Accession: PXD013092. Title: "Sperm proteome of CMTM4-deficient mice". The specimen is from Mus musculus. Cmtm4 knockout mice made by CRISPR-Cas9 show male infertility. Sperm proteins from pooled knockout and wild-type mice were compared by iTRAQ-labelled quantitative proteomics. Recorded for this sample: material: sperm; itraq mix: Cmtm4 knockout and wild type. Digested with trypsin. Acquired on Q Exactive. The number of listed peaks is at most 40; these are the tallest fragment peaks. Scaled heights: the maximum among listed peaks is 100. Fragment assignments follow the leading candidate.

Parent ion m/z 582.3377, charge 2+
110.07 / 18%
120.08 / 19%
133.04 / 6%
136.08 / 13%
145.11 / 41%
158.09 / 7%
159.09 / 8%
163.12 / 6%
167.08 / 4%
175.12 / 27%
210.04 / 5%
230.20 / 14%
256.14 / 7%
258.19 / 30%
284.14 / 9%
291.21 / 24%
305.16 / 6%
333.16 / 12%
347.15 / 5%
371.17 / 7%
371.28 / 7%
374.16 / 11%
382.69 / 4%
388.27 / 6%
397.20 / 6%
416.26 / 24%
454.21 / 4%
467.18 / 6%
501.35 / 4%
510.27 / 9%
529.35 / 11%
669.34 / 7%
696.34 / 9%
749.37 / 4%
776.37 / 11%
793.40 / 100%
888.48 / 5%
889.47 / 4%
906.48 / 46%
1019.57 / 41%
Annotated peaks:
mz,ion
175.12,y1 +R
510.27,y4 +STF
696.34,y5 +W
793.40,y6 +P
397.20,y6 2+
906.48,y7 +L
258.19,b1 +[iTRAQ4plex]-I
371.28,b2 +L
158.09,y1-NH3
305.16,y2-NH3
776.37,y6-NH3
888.48,y7-H2O
230.20,a1
256.14,internal PW-CO
284.14,internal PW
371.17,internal PWS
120.08,imm(F)
159.09,imm(W)
145.11,intact tag
Peptide call: [iTRAQ4plex]-ILPWSTFR
Chance of being right: 99%
Modifications: an iTRAQ 4-plex tag on the N-terminus
Calculated monoisotopic mass: 1162.6621 Da
Precursor mass error: -1.0 ppm
Matched intensity: 63%
Bond coverage: 5 of 7
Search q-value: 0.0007
Protein: DNA-directed RNA polymerase II subunit RPB1 (Polr2a, P08775)
Location: 476-483
Species: Mus musculus
Observed mass: 1162.661 Da
Residues the ladder does not order: S5-F7